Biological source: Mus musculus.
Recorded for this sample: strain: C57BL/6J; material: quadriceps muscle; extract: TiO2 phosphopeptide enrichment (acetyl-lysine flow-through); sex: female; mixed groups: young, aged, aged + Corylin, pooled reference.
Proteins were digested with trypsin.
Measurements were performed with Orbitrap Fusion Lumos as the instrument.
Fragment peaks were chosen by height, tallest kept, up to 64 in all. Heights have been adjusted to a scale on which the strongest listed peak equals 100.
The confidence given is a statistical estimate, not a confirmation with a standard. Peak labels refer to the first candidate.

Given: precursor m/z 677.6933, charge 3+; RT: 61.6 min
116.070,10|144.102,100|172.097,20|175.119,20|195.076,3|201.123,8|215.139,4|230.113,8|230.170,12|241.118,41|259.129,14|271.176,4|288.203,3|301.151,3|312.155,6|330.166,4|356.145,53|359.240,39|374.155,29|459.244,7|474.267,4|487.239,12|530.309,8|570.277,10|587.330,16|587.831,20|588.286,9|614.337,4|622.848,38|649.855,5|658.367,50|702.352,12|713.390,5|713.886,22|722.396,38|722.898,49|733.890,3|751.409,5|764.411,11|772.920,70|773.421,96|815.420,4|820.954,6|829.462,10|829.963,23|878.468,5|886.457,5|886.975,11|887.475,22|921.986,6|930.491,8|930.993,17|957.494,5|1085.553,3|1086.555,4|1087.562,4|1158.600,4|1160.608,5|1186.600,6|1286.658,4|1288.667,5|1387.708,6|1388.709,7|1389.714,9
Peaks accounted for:
175.12: y1
288.20: y2
359.24: y3
474.27: y4
702.35: y6
1087.56: y9
1158.60: y10
1286.66: y11
1387.71: y12
722.40: b11 2+
271.18: y2-NH3
713.39: b11-H2O 2+
713.89: b11-NH3 2+
230.17: whole tag
722.90: b11 2+ 13C
1388.71: y12 13C
1389.71: y12 13C2
Top candidate: [+229.1629]-VSDLTQAANK[+72.0211]NNDALR (60%); alternatively anything else (40%)
Precursor neutral mass: 2030.058 Da